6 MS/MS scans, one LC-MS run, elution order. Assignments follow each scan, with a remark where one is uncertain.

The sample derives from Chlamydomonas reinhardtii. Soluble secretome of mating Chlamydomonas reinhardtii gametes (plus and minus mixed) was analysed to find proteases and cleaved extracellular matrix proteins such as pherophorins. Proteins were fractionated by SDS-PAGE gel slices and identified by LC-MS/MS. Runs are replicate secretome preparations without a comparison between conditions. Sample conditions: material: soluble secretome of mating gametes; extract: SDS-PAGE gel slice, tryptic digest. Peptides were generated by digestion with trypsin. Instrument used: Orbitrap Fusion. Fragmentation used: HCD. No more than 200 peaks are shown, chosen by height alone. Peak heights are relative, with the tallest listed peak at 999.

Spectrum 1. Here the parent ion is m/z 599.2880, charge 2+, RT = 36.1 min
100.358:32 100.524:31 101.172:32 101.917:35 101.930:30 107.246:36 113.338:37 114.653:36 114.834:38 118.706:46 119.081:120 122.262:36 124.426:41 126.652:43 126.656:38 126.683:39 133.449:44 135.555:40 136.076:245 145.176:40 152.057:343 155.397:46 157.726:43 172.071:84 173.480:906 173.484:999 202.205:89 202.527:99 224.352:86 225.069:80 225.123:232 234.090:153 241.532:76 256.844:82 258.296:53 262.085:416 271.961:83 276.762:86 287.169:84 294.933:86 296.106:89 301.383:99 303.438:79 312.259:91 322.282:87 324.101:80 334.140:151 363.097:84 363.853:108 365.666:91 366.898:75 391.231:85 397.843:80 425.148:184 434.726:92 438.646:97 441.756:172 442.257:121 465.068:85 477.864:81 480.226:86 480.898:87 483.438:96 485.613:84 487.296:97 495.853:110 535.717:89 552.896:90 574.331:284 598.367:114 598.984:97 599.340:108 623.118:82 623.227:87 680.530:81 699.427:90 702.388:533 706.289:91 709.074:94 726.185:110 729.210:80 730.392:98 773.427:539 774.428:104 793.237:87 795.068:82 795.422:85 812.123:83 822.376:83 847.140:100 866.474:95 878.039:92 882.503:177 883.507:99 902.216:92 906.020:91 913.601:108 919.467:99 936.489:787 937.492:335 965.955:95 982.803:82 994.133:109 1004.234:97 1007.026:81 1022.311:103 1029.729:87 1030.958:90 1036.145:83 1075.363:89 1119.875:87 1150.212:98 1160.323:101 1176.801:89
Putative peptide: TC(+57.02)YAQSAQIR, probability 0.99
Identified fragments: Imm-Y at 136.076 | a2 at 234.090 | b2 at 262.085 | b3 at 425.148 | y4 at 487.296 | y5 at 574.331 | y6 at 702.388 | y7 at 773.427 | y7 iso1 at 774.428 | y8-NH3 at 919.467 | y8 at 936.489 | y8 iso1 at 937.492

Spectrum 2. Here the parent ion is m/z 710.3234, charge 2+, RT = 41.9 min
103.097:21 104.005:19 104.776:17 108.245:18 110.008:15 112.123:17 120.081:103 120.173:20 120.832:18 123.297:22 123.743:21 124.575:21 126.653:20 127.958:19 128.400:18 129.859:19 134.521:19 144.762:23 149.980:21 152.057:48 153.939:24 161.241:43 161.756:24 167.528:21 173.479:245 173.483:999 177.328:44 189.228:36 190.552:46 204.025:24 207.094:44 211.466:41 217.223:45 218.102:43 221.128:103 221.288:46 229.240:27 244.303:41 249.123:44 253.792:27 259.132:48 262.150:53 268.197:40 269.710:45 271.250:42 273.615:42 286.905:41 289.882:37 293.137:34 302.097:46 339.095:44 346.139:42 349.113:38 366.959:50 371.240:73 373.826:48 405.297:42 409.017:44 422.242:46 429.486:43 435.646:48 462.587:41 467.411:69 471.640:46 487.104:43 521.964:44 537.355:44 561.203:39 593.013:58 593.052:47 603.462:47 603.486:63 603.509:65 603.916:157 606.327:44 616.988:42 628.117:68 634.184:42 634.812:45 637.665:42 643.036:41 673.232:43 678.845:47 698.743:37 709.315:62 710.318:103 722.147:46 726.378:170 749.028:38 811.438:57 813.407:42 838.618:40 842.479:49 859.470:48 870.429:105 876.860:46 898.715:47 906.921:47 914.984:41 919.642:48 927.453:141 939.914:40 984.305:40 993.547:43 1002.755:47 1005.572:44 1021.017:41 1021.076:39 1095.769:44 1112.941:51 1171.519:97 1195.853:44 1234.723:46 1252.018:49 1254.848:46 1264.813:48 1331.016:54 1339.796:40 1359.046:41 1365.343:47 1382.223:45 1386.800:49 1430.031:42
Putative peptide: FTDEGGSPEEPVR, probability 0.90
Identified fragments: Imm-F at 120.081 | a2 at 221.128 | b2 at 249.123 | b3-H2O at 346.139 | y3 at 371.240 | precursor^2 at 710.318 | y6 at 726.378 | y7 at 813.407 | y8 at 870.429 | y9 at 927.453 | y11 at 1171.519

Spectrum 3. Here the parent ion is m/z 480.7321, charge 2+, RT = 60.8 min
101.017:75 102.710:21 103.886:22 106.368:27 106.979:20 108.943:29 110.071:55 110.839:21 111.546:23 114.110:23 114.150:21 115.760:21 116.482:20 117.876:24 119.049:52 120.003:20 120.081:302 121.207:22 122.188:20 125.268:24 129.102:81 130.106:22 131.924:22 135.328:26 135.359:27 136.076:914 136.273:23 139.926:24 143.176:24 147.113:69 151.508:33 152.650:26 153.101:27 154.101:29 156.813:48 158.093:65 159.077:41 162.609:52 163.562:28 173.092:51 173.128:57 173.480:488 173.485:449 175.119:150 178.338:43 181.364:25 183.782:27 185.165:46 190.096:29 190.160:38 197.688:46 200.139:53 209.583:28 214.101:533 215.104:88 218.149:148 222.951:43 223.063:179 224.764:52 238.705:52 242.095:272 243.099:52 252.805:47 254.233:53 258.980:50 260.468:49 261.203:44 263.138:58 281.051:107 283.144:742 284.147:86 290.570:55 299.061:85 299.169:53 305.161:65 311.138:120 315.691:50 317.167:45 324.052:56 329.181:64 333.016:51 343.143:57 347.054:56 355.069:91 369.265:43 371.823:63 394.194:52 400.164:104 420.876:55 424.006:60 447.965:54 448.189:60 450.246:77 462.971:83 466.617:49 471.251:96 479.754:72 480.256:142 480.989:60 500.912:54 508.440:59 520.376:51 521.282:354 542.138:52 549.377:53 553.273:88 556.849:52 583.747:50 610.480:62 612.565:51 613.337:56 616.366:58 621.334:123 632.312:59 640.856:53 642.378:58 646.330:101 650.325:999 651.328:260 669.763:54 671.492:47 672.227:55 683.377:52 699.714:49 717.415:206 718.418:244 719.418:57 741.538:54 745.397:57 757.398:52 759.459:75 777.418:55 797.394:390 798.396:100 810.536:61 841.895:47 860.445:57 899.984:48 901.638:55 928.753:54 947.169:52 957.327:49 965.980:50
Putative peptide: YFEAQFR, probability 0.99
Identified fragments: Imm-F at 120.081 | Imm-Y at 136.076 | y1-NH3 at 158.093 | y1 at 175.119 | a2 at 283.144 | a2 iso1 at 284.147 | y2-NH3 at 305.161 | b2 at 311.138 | y3 at 450.246 | y4 at 521.282 | y5-H2O at 632.312 | y5 at 650.325 | y5 iso1 at 651.328 | y6 at 797.394 | y6 iso1 at 798.396

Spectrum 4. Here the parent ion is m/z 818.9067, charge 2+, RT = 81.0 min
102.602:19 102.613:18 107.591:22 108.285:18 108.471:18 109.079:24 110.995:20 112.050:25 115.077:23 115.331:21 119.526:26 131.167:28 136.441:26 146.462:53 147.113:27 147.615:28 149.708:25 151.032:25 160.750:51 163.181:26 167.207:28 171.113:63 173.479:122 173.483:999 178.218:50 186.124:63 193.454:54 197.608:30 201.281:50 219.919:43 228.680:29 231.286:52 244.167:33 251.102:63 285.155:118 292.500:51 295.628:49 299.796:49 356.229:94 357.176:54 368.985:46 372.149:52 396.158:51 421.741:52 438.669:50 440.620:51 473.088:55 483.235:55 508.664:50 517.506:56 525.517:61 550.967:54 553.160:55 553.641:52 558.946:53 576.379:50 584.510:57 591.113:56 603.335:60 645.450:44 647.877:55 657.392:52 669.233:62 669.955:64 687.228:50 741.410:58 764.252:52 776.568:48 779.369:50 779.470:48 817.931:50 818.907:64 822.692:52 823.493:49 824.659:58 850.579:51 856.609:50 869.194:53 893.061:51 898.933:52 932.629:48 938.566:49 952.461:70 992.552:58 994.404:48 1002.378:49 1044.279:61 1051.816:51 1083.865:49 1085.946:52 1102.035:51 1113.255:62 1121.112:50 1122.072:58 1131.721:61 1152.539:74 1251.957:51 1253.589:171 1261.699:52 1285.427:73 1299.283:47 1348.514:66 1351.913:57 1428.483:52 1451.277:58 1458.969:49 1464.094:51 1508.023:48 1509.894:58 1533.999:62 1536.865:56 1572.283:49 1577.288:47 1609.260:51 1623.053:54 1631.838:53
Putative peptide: VANVTEASFDDEVLK, probability 0.90
Identified fragments: y1 at 147.113 | b2 at 171.113 | b3 at 285.155 | y5 at 603.335 | precursor^2 at 818.907 | y8 at 952.461 | y10 at 1152.539 | y11 at 1253.589

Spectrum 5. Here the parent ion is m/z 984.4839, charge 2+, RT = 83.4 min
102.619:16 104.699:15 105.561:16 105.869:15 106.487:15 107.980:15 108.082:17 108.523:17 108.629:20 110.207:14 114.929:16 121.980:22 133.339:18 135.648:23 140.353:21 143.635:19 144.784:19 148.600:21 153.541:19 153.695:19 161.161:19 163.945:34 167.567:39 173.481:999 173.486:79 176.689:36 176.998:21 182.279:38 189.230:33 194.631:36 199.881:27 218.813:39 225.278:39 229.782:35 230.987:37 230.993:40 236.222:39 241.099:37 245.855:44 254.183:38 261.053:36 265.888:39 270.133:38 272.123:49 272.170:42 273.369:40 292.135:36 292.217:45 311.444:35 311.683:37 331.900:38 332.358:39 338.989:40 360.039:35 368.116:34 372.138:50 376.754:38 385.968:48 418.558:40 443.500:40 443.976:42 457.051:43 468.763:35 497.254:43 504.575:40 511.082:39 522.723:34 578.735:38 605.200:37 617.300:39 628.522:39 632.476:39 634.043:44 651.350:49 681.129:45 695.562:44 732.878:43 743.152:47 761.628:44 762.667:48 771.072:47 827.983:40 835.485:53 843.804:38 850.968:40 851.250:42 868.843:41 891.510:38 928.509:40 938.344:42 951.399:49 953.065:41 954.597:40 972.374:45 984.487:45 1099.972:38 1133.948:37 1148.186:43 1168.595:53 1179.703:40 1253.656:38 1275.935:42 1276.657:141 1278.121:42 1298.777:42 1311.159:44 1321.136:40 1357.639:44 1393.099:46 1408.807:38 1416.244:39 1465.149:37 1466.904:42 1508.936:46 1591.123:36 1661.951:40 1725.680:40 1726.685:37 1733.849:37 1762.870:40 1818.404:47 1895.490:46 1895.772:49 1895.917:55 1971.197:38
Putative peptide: EAALFC(+57.02)PSGTM(+15.99)TNQIAIK, probability 0.60
Identified fragments: b3 at 272.123 | precursor^2 at 984.487 | y12 at 1276.657

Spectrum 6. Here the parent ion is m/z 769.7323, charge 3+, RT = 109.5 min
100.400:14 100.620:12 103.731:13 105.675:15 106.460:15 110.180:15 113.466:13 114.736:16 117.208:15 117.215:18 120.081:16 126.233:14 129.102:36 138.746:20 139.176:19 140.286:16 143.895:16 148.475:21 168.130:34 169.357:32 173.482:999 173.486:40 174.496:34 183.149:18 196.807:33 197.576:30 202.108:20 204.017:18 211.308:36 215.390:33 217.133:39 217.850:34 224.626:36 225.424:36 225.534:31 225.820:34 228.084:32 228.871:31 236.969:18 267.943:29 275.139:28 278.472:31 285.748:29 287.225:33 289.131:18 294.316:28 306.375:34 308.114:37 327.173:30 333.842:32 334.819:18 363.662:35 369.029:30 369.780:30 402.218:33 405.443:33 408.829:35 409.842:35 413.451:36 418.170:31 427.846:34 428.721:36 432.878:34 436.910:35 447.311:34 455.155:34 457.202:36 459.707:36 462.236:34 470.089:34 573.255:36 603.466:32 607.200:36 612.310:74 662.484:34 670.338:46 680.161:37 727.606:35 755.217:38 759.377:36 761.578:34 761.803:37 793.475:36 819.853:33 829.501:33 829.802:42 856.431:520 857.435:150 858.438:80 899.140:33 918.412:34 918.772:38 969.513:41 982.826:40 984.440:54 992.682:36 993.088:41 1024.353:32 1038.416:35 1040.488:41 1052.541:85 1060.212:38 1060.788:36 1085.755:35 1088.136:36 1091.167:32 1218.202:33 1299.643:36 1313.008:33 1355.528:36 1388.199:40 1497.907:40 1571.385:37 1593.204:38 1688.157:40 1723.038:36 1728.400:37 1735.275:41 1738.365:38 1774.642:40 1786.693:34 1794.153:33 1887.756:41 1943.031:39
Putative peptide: SC(+57.02)KPGEPVELLQLPFPNPER, probability 0.90
Identified fragments: Imm-F at 120.081 | y7^2 at 428.721 | y5 at 612.310 | y6 at 759.377 | y7 at 856.431 | y7 iso1 at 857.435 | y7 iso2 at 858.438 | y8 at 969.513 | b9 at 984.440